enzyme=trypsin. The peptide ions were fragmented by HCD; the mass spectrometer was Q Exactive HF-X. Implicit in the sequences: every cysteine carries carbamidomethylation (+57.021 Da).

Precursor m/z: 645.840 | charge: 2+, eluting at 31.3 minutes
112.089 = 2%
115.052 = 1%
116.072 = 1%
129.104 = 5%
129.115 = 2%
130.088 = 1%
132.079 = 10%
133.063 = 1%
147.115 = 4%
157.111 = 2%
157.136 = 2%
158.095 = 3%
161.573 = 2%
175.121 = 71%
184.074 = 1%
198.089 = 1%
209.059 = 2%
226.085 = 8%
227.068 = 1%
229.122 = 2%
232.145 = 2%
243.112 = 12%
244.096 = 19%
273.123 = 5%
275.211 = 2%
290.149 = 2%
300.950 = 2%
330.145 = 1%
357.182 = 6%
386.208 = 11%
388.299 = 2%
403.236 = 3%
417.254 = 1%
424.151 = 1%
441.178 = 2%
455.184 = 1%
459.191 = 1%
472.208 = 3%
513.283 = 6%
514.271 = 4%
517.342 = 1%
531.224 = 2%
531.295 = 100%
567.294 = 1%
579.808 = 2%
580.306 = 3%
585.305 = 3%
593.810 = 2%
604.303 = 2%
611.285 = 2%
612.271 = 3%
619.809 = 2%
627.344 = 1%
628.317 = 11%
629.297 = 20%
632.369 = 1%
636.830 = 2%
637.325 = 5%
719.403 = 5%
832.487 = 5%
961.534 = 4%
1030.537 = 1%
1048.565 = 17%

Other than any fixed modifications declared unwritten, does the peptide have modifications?
None.

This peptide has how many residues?
Number of residues: 11.

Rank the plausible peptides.
NQSELSDELKK
Confidence: near certain, 99%
Lower-ranked matches: none close

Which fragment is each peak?
129.104 → y1-H2O
130.088 → y1-NH3
147.115 → y1
226.085 → b2-NH3
243.112 → b2
275.211 → y2
330.145 → b3
388.299 → y3
441.178 → b4-H2O
459.191 → b4
517.342 → y4
579.808 → y10-H2O 2+
580.306 → y10-NH3 2+
632.369 → y5
636.830 → parent-H2O 2+
637.325 → parent-NH3 2+
719.403 → y6
832.487 → y7
961.534 → y8
1048.565 → y9

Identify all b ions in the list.
b2, b3 and b4.

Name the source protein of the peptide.
Metal-dependent carboxypeptidase (MX635_11445, A0AAW8REU4, Carnobacterium divergens), residues 71 to 81 (shared; other genes: 1).

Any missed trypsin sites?
Yes; the enzyme missed 1, after K10.